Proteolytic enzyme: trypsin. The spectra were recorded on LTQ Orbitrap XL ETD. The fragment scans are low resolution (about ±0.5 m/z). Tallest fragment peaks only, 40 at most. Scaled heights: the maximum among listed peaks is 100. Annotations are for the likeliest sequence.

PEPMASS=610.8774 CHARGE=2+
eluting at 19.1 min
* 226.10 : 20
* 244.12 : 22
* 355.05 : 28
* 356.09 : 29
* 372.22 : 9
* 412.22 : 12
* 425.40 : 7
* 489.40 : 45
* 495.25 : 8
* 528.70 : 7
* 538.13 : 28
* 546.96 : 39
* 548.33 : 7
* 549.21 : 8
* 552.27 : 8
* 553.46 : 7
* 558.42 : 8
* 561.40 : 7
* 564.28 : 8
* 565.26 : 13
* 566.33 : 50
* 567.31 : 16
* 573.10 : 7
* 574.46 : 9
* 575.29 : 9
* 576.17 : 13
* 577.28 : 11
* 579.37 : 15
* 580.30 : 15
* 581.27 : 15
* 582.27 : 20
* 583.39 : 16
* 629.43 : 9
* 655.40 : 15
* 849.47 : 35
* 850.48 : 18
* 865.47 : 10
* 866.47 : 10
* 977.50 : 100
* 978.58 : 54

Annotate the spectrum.
977.50 = b9; 978.58 = b9 isotope; 566.33 = b5; 489.40 = b9^2; 849.47 = b8; 356.09 = b3; 244.12 = y2; 226.10 = y2-18; 850.48 = b8 isotope; 567.31 = b5 isotope; 655.40 = y6; 865.47 = y8; 575.29 = y10^2; 372.22 = y3; 558.42 = y5; 548.33 = b5-18

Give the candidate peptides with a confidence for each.
ARKPLPGEKPK
Match confidence: 99%

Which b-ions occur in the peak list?
b3, b5, b8 and b9.